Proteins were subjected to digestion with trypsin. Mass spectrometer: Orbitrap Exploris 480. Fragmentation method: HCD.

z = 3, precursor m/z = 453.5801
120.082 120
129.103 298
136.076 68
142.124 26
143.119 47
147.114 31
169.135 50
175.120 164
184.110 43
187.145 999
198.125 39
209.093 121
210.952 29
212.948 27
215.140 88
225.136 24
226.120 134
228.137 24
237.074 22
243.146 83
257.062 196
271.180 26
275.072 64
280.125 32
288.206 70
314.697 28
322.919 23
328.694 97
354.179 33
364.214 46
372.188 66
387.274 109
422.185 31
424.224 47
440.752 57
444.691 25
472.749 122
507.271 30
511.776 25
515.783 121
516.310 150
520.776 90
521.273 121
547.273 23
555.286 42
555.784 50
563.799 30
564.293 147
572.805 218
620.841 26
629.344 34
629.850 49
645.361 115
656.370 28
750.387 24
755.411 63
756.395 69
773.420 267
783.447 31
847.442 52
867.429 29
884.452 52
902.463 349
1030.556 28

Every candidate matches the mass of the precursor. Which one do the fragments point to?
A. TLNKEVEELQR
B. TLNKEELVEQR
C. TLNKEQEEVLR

Answer C: TLNKEQEEVLR.

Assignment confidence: 0.99
Fragment matches: 187.15 a2+, 902.46 y7+, 773.42 y6+, 572.81 y9++, 175.12 y1+, 564.29 y9-NH3++, 515.78 y8++, 645.36 y5+, 387.27 y3+, 215.14 b2+, 243.15 int. NK, 288.21 y2+, 756.40 y6-NH3+, 372.19 int. NKE, 755.41 y6-H2O+, 884.45 y7-H2O+, 629.85 y10++ M+1, 629.34 y10++, 354.18 int. NKE-H2O, 507.27 y8-NH3++, 563.80 y9-H2O++, 1030.56 y8+, 271.18 y2-NH3+, 228.14 int. LN